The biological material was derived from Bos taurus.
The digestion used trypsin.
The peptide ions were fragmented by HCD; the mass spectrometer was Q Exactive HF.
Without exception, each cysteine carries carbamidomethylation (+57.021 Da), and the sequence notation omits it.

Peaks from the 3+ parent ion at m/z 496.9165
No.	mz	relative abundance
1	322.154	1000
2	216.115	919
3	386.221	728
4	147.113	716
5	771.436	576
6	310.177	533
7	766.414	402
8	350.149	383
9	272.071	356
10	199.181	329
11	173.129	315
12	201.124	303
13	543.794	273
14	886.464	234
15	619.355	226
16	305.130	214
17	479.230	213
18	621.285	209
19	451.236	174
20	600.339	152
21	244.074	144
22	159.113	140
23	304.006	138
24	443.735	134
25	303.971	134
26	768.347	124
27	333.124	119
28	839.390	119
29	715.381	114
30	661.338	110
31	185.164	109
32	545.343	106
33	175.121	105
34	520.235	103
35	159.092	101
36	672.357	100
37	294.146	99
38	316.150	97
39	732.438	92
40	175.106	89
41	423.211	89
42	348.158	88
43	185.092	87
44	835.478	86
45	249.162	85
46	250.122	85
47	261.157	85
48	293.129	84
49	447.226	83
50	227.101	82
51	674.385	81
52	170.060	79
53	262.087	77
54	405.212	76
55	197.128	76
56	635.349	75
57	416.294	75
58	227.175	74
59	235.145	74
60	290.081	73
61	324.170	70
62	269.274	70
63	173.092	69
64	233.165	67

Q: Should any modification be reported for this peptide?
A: No reportable modification.

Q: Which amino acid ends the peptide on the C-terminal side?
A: K, that is, lysine.

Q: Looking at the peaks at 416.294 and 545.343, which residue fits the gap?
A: Delta = 129.049; match: glutamate (E) (residue mass 129.043).

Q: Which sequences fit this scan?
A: ECLSLDPEELRK [99%]

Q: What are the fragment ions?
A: [(147.113, "y1+"), (416.294, "y3+"), (545.343, "y4+"), (674.385, "y5+"), (771.436, "y6+"), (386.221, "y6++"), (886.464, "y7+"), (443.735, "y7++"), (543.794, "y9++"), (600.339, "y10++"), (290.081, "b2+"), (272.071, "b2-H2O+"), (262.087, "a2+"), (316.150, "int. SLD")]

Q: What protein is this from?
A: Oxidation resistance protein 1 (NCOA7, F1MP72), residues 437 to 448.

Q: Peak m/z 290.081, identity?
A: Peak m/z 290.081 -> b2+: the first 2 residues (EC), charge 1+.